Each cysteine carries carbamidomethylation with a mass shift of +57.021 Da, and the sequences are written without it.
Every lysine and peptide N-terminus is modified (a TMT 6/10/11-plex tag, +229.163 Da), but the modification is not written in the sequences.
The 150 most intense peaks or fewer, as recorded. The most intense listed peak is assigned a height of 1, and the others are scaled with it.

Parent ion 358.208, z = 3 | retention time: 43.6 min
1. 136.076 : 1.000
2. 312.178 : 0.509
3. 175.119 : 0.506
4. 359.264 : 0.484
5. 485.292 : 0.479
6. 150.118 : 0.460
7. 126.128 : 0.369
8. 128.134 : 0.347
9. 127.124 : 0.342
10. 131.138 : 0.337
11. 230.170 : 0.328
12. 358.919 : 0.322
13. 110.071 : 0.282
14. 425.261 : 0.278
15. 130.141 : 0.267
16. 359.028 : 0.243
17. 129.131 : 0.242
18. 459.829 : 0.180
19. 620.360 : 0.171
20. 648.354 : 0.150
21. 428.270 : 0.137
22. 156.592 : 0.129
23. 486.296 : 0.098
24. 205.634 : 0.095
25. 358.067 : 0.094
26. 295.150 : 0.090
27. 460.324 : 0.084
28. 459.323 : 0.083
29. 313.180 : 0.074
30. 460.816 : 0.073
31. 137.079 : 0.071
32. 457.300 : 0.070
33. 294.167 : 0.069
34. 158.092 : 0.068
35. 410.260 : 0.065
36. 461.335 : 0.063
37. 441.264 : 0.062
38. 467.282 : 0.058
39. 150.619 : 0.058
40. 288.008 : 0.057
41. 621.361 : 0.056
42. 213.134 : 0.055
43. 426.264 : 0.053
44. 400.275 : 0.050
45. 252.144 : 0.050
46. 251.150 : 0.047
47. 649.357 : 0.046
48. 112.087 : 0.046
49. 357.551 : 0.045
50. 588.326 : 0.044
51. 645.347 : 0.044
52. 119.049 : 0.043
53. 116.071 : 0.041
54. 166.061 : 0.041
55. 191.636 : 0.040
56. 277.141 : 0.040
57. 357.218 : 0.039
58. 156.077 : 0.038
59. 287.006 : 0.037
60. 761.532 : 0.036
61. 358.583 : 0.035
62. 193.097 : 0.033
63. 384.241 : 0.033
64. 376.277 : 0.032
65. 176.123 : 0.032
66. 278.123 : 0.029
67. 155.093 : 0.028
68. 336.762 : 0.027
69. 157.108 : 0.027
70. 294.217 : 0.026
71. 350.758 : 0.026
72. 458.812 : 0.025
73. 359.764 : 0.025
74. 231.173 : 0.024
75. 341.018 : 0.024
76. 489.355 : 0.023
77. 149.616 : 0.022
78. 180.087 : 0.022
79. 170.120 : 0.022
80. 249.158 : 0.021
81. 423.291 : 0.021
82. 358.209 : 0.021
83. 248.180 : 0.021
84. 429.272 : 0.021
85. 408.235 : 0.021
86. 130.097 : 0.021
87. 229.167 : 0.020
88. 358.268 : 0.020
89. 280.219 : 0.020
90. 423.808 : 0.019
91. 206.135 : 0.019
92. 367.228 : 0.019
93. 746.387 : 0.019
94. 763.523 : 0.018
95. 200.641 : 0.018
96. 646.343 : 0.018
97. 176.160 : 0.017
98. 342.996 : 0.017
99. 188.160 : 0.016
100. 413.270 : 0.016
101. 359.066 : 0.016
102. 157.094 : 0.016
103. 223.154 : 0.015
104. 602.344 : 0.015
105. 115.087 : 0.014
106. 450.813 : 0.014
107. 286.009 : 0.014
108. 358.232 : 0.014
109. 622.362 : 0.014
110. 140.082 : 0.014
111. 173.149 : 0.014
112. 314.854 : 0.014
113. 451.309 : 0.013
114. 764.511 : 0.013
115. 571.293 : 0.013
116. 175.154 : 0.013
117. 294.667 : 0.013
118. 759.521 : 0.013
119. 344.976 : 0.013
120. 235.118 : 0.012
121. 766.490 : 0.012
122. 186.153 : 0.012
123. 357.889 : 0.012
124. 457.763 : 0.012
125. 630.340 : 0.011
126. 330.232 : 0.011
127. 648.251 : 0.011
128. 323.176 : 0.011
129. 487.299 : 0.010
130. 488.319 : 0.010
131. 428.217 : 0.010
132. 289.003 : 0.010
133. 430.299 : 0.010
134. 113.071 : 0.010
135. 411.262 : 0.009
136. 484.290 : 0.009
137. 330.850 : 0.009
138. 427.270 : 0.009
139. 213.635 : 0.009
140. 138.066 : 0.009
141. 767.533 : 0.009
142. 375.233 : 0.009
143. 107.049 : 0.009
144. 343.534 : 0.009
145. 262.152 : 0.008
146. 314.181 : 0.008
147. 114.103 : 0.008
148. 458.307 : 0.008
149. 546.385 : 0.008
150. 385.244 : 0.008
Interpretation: PTGYIHR (0.99)
PTMs: only the fixed ones
Theoretical neutral mass: 1071.6028 Da
Intensity explained: 65%
Cleavages seen: 6 of 6
Measured neutral mass: 1071.602 Da
Order not fixed by the main ion series: none
Fragment matches: 110.071 imm(H); 112.087 imm(R-NH3); 126.128 tag reporter; 127.124 tag reporter; 128.134 tag reporter; 129.131 tag reporter; 130.141 tag reporter; 131.138 tag reporter; 136.076 imm(Y); 137.079 imm(Y) isotope; 156.592 y2++; 157.094 y2++ isotope; 157.108 y1-H2O; 158.092 y1-NH3; 175.119 y1; 176.123 y1 isotope; 213.134 y3++; 213.635 y3++ isotope; 223.154 internal-IH-CO; 230.170 whole tag; 231.173 whole tag isotope; 251.150 internal-IH; 294.167 y2-H2O; 295.150 y2-NH3; 312.178 y2; 313.180 y2 isotope; 314.181 y2 2nd isotope; 323.176 y5++; 358.209 precursor+++; 400.275 a2; 408.235 y3-NH3; 410.260 b2-H2O; 411.262 b2-H2O isotope; 425.261 y3; 426.264 y3 isotope; 427.270 y3 2nd isotope; 428.270 b2; 429.272 b2 isotope; 457.300 a3; 458.307 a3 isotope; 467.282 b3-H2O; 485.292 b3; 486.296 b3 isotope; 487.299 b3 2nd isotope; 571.293 y4-NH3; 588.326 y4; 620.360 a4; 621.361 a4 isotope; 622.362 a4 2nd isotope; 630.340 b4-H2O; 645.347 y5; 648.354 b4; 649.357 b4 isotope; 746.387 y6

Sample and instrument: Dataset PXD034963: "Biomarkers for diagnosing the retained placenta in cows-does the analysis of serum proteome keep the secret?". Derived from Bos taurus. Sample conditions: material: serum; time: 12-24 h after calving; mixed groups: retained placenta and physiologic puerperium samples plus pooled internal standard. Digestion protease: trypsin. Measurements were performed with Q Exactive as the instrument.